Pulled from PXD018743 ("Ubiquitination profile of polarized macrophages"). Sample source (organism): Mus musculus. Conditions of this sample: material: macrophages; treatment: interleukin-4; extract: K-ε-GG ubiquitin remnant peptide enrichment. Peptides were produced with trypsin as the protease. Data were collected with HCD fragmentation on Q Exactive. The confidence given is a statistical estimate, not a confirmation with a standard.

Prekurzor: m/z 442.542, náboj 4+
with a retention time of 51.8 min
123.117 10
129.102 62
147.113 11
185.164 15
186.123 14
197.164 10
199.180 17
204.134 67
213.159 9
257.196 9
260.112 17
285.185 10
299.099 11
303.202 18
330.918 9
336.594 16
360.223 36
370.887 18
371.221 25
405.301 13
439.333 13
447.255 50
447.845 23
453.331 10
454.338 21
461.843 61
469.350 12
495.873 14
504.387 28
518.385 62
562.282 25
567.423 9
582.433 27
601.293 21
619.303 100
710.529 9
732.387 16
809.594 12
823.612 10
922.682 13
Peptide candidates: {"KKVLLKVIILGDSGVGK": 0.99}
Chemical formula: C82H151N21O21
Calculated monoisotopic mass: 1766.1393 Da
Explained intensity: 74%
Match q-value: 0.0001
Protein: Ras-related protein Rab-7a (Rab7a, P51150)
Residues: 5-21
Annotation:
  147.113 y1
  204.134 y2
  303.202 y3
  360.223 y4
  447.255 y5
  562.282 y6
  619.303 y7
  732.387 y8
  257.196 b2
  129.102 b2++
  469.350 b4
  582.433 b5
  710.529 b6
  809.594 b7
  405.301 b7++
  922.682 b8
  461.843 b8++
  518.385 b9++
  186.123 y2-H2O
  601.293 y7-H2O
  453.331 b8-NH3++
  185.164 int. VL-CO
  213.159 int. VL
  454.338 int. KVLL